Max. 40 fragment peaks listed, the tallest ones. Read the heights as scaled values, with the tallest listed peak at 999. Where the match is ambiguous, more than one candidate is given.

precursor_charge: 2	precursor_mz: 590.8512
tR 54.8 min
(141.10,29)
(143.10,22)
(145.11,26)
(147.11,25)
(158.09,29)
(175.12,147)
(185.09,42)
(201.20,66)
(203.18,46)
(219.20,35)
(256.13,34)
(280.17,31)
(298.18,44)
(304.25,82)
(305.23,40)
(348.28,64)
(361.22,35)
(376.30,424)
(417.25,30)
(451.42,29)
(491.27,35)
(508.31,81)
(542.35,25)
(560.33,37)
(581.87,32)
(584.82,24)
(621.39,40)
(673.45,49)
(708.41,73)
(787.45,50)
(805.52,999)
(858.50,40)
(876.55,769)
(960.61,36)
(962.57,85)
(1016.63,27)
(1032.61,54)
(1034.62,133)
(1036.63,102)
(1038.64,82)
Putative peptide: [iTRAQ8plex]-APSIFSVR [secure]
Chemical formula: C47[13C]7H89N14[15N]O14; Precursor mass error: -3.4 ppm; Explained intensity: 53%; Bond coverage: 6 of 7; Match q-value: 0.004; Observed mass: 1179.688 Da
Peak identities:
158.09 → y(1)-NH3
175.12 → y(1)
256.13 → y(2)-H2O
348.28 → a(1)
361.22 → y(3)
376.30 → b(1)
491.27 → y(4)-NH3
508.31 → y(4)
542.35 → b(3)-H2O
560.33 → b(3)
581.87 → parent-H2O 2+
621.39 → y(5)
673.45 → b(4)
708.41 → y(6)
787.45 → y(7)-H2O
805.52 → y(7)

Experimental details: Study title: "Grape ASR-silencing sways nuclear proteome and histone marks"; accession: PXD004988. The sample material stems from Vitis vinifera. The study examines how RNAi knockdown of the grape ASR gene VvMSA affects the nuclear proteome of embryogenic cells. Nuclear proteins from wild-type and VvMSA-RNAi cells, four biological replicates each, were split into three sequential extraction fractions. Each fraction set was compared by iTRAQ 8-plex after SCX peptide fractionation. Sample details: strain: 41B embryogenic cell line; material: nuclei of embryogenic suspension cells; medium: half-strength MS medium with glycerol, maltose and naphthoxyacetic acid; extract: NaCl fraction (nucleosolic proteins); itraq mix: wild type (4 channels) and VvMSA-RNAi (4 channels). Peptides were generated by digestion with trypsin. MS used: LTQ Orbitrap Velos. MS2 resolution: low (0.5 m/z tolerance).